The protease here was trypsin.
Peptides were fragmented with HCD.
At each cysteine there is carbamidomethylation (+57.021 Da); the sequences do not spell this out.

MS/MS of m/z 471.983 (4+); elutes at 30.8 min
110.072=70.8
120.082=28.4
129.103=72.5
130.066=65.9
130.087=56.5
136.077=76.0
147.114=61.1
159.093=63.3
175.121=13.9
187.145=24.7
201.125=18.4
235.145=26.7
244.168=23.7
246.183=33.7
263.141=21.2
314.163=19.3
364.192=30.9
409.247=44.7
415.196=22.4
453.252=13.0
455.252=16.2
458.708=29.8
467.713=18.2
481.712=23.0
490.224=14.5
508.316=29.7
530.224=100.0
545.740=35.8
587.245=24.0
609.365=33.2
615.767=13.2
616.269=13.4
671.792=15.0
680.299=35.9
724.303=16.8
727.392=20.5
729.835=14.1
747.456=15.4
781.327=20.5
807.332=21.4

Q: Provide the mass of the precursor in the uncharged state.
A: Take the m/z, subtract 1.00728, multiply what remains by 4, and you get 1883.903 Da.

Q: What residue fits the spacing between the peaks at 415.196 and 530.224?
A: The spacing of 115.028 matches aspartate (D), whose residue mass is 115.027.

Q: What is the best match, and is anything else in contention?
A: REEDGHTHQWTVYVK
Probability: 99%
Other possibilities: none

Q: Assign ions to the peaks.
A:
y1: 147.114
y2: 246.183
y3: 409.247
y4: 508.316
y5: 609.365
b3: 415.196
b4: 530.224
b5: 587.245
b6: 724.303
b8(2+): 481.712
b9(2+): 545.740
y1-H2O: 129.103
y1-NH3: 130.087
y7-H2O(2+): 453.252
b11-H2O(2+): 680.299
b12-H2O(2+): 729.835
internal TV: 201.125
internal VY-CO: 235.145
internal VY: 263.141
internal TVY: 364.192
Imm-H: 110.072
Imm-Y: 136.077
Imm-W: 159.093

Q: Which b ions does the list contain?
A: b3, b4, b5, b6, b8 and b9.